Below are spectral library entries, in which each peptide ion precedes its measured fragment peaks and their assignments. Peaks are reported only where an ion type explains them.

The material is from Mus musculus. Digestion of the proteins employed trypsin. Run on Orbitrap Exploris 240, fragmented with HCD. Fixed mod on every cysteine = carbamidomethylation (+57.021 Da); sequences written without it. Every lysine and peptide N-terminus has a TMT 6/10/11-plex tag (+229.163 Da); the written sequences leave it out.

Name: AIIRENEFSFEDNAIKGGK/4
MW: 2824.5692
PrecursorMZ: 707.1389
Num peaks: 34
120.079 47 imm. F
230.166 100 intact tag
301.203 15 b(1)
376.269 24 y(1)
414.284 22 b(2)
424.285 23 y(4)^2
433.290 17 y(2)
480.826 19 y(5)^2
490.311 92 y(3)
516.344 16 y(6)^2
527.367 23 b(3)
528.297 22 b(7)^2
573.365 53 y(7)^2
601.831 9 b(8)^2
630.877 25 y(8)^2
636.343 9 b(9)-H2O^2
645.345 18 b(9)^2
666.438 16 b(4)-NH3
695.396 21 y(9)^2
702.883 19 precursor-NH3^4
703.133 24 precursor-NH3^4 13C
718.878 16 b(10)^2
768.930 17 y(10)^2
779.416 13 b(16)^3
783.400 17 b(11)^2
795.477 20 b(5)-NH3
812.446 22 y(11)^2
840.910 89 b(12)^2
847.561 23 y(4)
897.931 51 b(13)^2
909.519 17 b(6)-NH3
933.450 22 b(14)^2
1038.564 16 b(7)-NH3
1680.814 10 b(12)
Confidence: 99%

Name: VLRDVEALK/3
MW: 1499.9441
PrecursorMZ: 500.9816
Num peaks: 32
230.166 54 intact tag
245.180 6 y(2)^2
299.712 15 b(3)^2
301.238 9 a(1)
329.233 21 b(1)
348.710 7 b(4)-NH3^2
357.223 47 b(4)^2
376.270 57 y(1)
442.316 15 b(2)
471.276 28 b(6)^2
489.352 47 y(2)
494.978 6 precursor-H2O^3
506.795 17 b(7)^2
560.388 58 y(3)
563.337 13 b(8)^2
581.388 11 b(3)-NH3
671.418 14 y(4)-H2O
672.405 100 y(4)-NH3
689.428 33 y(4)
696.412 94 b(4)-NH3
713.438 6 b(4)
788.494 26 y(5)
795.479 28 b(5)-NH3
903.518 15 y(6)
924.520 18 b(6)-NH3
941.545 15 b(6)
984.588 7 a(7)
995.556 12 b(7)-NH3
1012.582 14 b(7)
1042.594 6 y(7)-NH3
1097.670 13 a(8)
1125.668 6 b(8)
Confidence: 99%

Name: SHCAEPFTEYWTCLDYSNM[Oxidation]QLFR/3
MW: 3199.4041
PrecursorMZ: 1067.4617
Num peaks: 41
110.070 17 imm. H
120.079 15 imm. F
133.041 10 imm. C(cam)
136.074 21 imm. Y
159.089 24 imm. W
175.116 16 y(1)
217.130 10 internal-PF-CO
230.166 42 intact tag
231.094 7 internal-TE
245.125 9 internal-PF
307.645 7 b(3)^2
322.182 14 y(2)
328.160 19 internal-PFT-H2O
343.163 8 b(4)^2
346.171 7 internal-PFT
407.683 19 b(5)^2
435.265 8 y(3)
454.253 14 b(2)
456.208 21 b(6)^2
529.743 9 b(7)^2
563.321 6 y(4)
571.260 20 b(8)-H2O^2
586.287 8 a(3)
614.283 15 b(3)
635.779 17 b(9)-H2O^2
644.785 9 b(9)^2
685.318 23 b(4)
760.398 7 y(6)-CH4SO
786.365 20 a(5)
814.357 100 b(5)
847.428 14 y(7)-CH4SO
1010.487 20 y(8)-CH4SO
1030.483 9 a(7)
1058.477 9 b(7)
1125.512 21 y(9)-CH4SO
1238.595 10 y(10)-CH4SO
1288.563 11 b(9)
1398.617 9 y(11)-CH4SO
1451.621 6 b(10)
1499.670 13 y(12)-CH4SO
1500.672 13 y(12)-CH4SO 13C
Confidence: 98%

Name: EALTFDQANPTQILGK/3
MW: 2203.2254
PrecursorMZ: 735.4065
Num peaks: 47
120.079 35 imm. F
171.110 10 internal-LG
181.094 9 internal-PT-H2O
199.104 8 internal-PT
212.100 6 internal-NP
214.152 5 internal-QI-CO
221.125 3 internal-TF-CO
230.110 6 internal-TQ
230.166 21 intact tag
242.146 3 internal-QI
244.089 9 internal-DQ
249.119 3 internal-TF
263.098 13 internal-FD
309.151 17 internal-PTQ-H2O
327.161 20 internal-PTQ
359.207 12 b(1)
364.145 7 internal-TFD
376.270 15 y(1)
391.155 4 internal-FDQ
402.248 3 a(2)
412.249 3 internal-QILG
430.243 20 b(2)
433.290 88 y(2)
440.243 6 internal-PTQI
515.331 6 a(3)
543.325 50 b(3)
546.373 100 y(3)
616.377 4 a(4)
626.361 22 b(4)-H2O
644.371 68 b(4)
659.455 49 y(4)
763.443 5 a(5)
770.484 13 y(5)-NH3
773.427 9 b(5)-H2O
787.510 21 y(5)
791.437 26 b(5)
888.556 10 y(6)
906.462 68 b(6)
967.597 3 y(7)-H2O
985.608 21 y(7)
1006.523 7 a(7)
1034.518 30 b(7)
1077.559 3 a(8)
1105.554 23 b(8)
1191.598 5 a(9)
1202.570 4 b(9)-NH3
1219.595 28 b(9)
Confidence: 99%